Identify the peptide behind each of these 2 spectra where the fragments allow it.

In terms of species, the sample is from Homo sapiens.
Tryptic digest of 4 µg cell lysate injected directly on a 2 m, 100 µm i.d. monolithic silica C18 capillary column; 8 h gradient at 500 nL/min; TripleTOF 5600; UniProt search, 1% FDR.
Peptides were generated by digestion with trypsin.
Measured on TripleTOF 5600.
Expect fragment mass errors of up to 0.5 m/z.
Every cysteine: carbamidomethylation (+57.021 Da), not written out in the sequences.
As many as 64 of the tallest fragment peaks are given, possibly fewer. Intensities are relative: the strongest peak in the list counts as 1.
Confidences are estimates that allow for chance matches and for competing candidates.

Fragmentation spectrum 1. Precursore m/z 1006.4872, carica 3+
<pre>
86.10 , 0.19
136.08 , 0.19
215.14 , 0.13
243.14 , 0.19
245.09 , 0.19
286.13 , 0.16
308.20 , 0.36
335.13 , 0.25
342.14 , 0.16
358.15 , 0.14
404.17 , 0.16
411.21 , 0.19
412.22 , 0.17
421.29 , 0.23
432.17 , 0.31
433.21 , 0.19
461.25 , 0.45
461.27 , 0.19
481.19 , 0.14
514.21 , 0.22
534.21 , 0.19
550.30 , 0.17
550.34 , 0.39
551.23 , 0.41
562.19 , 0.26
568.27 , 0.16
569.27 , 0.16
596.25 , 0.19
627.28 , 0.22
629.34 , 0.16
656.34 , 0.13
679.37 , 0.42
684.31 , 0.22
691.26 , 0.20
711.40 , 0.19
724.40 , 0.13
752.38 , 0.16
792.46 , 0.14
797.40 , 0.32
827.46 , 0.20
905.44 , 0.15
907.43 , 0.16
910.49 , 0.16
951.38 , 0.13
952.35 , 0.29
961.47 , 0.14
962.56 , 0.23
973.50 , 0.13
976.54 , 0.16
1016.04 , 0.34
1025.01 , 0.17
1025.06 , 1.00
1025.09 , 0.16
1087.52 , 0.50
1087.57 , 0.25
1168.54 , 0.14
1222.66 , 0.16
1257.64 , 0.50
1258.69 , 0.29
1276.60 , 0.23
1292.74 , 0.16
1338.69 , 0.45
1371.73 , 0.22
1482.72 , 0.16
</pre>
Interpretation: VKNNDPEMTEVNVNNSDCITNEILVR - 35% / something else - 65%
Marked peaks: 86.10 -> immonium L/I, 286.13 -> b5++, 342.14 -> b3, 629.34 -> y5 or b11++, 797.40 -> b7, 827.46 -> y7-NH3, 910.49 -> b8-H2O, 951.38 -> b17++, 1087.52 -> b19++, 1257.64 -> b11, 1258.69 -> b11 isotope, 1338.69 -> y23++, 1371.73 -> b12

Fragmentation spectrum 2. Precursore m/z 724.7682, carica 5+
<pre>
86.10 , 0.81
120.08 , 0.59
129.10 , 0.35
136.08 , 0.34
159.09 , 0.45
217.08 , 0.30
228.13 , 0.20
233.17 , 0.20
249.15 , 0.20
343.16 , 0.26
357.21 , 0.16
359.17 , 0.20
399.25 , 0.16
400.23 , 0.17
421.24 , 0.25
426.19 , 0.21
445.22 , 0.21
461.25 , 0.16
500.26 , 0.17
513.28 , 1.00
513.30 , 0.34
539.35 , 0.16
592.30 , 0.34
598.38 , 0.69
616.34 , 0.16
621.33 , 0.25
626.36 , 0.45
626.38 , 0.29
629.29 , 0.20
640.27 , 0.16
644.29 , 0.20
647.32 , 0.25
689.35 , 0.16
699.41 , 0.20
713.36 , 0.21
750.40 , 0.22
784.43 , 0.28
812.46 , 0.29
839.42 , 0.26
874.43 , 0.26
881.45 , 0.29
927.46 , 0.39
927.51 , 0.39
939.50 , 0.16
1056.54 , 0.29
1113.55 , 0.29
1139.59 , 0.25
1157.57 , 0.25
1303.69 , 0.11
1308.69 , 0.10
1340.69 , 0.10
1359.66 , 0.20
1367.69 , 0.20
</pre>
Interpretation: LLKVRSMVEGLGGPLGHAGEESEVDNDVDSPGSLR - 45% / something else - 55%
Marked peaks: 86.10 -> immonium L/I, 228.13 -> b4++, 426.19 -> a4, 592.30 -> b5-H2O, 616.34 -> y6, 713.36 -> y7-H2O, 874.43 -> y16++, 927.51 -> b8, 1056.54 -> b9, 1113.55 -> b10, 1340.69 -> b13